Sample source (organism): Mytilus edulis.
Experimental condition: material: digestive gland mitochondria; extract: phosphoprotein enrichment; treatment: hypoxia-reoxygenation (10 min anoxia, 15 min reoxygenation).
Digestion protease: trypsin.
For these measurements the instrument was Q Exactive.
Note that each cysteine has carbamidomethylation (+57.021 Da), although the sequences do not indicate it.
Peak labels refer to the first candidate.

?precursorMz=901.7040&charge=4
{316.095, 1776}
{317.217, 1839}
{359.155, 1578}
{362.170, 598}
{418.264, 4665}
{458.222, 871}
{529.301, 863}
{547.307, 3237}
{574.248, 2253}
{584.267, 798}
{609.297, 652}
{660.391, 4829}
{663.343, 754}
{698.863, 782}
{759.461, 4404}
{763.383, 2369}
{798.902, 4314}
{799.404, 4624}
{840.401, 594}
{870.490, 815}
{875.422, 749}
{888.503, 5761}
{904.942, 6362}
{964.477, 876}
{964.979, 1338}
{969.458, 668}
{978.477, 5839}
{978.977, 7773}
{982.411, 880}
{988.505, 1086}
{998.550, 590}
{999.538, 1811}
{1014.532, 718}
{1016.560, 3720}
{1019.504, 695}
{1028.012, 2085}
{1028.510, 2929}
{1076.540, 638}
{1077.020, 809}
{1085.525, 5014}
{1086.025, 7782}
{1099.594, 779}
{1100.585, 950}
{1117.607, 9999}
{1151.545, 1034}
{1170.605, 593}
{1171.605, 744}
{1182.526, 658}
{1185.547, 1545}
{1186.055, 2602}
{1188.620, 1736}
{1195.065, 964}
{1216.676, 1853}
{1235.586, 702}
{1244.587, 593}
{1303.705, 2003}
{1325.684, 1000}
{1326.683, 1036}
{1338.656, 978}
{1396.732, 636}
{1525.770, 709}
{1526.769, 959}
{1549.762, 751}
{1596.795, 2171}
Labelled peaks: 317.217 y3 +GIK | 418.264 y4 +T | 547.307 y5 +E | 660.391 y6 +L | 759.461 y7 +V | 888.503 y8 +E | 1016.560 y9 +Q | 1117.607 y10 +T | 1216.676 y11 +V | 1303.705 y12 +S | 1549.762 y14 +DM | 584.267 b6 | 875.422 b8 +KY | 988.505 b9 +L | 1188.620 b11 +SI | 1325.684 b12 +H | 663.343 b12(2+) | 698.863 b13(2+) +A | 1525.770 b14 +E | 763.383 b14(2+) | 1596.795 b15 +A | 798.902 b15(2+) | 904.942 b17(2+) +PD | 978.477 b18(2+) +F | 1028.012 b19(2+) +V | 1085.525 b20(2+) +D | 529.301 y5-H2O | 870.490 y8-H2O | 998.550 y9-H2O | 999.538 y9-NH3 | 1099.594 y10-H2O | 1100.585 y10-NH3 | 1170.605 b11-H2O | 1171.605 b11-NH3 | 1019.504 b19-NH3(2+) | 1185.547 b22-H2O(2+) | 1186.055 b22-NH3(2+) | 1235.586 b23-NH3(2+) | 359.155 TQE internal | 362.170 DFV internal | 458.222 VTQE internal | 574.248 PDFVD internal | 799.404 b15(2+) 13C | 978.977 b18(2+) 13C | 1028.510 b19(2+) 13C | 1086.025 b20(2+) 13C | 1326.683 b12 13C | 1526.769 b14 13C
Top hit: GPVNTDKYLSIHAEAPDFVDMSVTQEVLETGIK
Estimated probability: 99%
Molecular formula: C159H251N39O54S
Calculated mass: 3602.7814 Da
Mass error: +1.5 ppm
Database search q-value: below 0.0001
Protein match: ATP synthase subunit beta (Q6PTH6)
Position in protein: 79-111
Organism: Mytilus edulis
Precursor neutral mass: 3602.787 Da
Order not shown by the fragments: G1-D6, K7-Y8, S10-I11, P16-D17, G31-K33